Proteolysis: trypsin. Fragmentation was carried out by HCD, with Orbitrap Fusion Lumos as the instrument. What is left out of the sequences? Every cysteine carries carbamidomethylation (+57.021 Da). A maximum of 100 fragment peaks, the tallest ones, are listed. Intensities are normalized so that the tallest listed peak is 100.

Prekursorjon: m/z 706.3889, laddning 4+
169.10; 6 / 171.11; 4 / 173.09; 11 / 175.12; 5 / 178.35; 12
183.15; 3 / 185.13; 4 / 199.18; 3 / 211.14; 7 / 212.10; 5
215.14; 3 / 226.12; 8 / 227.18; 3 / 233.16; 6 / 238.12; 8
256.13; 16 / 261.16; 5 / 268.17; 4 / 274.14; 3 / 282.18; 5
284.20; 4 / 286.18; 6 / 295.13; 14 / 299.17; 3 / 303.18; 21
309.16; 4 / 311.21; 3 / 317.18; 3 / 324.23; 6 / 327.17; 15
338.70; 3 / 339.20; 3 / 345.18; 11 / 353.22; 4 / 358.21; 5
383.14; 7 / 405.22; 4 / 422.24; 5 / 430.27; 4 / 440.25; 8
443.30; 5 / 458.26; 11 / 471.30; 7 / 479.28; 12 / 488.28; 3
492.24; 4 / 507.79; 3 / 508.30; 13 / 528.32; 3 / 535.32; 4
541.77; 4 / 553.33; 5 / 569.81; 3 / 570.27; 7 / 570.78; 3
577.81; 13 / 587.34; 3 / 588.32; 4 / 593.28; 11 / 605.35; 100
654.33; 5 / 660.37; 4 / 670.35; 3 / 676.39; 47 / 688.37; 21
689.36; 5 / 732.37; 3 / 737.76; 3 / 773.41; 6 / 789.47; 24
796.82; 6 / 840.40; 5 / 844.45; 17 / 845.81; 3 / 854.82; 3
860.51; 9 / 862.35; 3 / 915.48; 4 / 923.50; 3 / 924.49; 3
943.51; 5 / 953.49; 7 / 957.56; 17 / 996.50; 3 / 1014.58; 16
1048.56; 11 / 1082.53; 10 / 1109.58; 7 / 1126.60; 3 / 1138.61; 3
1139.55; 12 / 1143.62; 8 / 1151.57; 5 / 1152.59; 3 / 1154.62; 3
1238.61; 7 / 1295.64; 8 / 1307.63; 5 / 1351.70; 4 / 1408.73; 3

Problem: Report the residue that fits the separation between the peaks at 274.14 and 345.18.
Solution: A residue mass of 71.04, that of alanine (A), matches the observed gap of 71.04.

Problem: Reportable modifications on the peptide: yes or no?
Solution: None to report.

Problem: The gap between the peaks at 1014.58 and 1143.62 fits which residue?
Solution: Subtraction gives 129.04, which matches the residue mass of glutamate (E) (129.04).

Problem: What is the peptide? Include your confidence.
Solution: ATTALLGVPLGHNSSFLEGPALAPPHVR
Confidence: 0.99

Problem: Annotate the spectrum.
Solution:
y5	605.35
y6	676.39
y7	789.47
y5++	303.18
y9	957.56
b3-H2O	256.13
y10	1014.58
b4-H2O	327.17
y4	508.30
y9++	479.28
b5	458.26
b2	173.09
y20++	1048.56
b4	345.18
y8	860.51
y11	1143.62
int(GPA)	226.12
b5-H2O	440.25
int(PL)	211.14
int(FL-CO)	233.16
int(TAL)	286.18
int(PA)	169.10
int(FL)	261.16
b6-H2O	553.33
y1	175.12
int(PAL)	282.18
int(PLG)	268.17
int(LLG)	284.20
int(LG)	171.11
y5-NH3	588.32
int(PALA)	353.22
a5	430.27
int(AL)	185.13
int(PL-CO)	183.15
b3	274.14
a4	317.18
int(GPAL)	339.20
y10++	507.79
y22++	1126.60
b19-H2O++	924.49
int(LL-CO)	199.18
int(LL)	227.18
y6++	338.70

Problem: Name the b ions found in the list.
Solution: b2, b3, b4 and b5.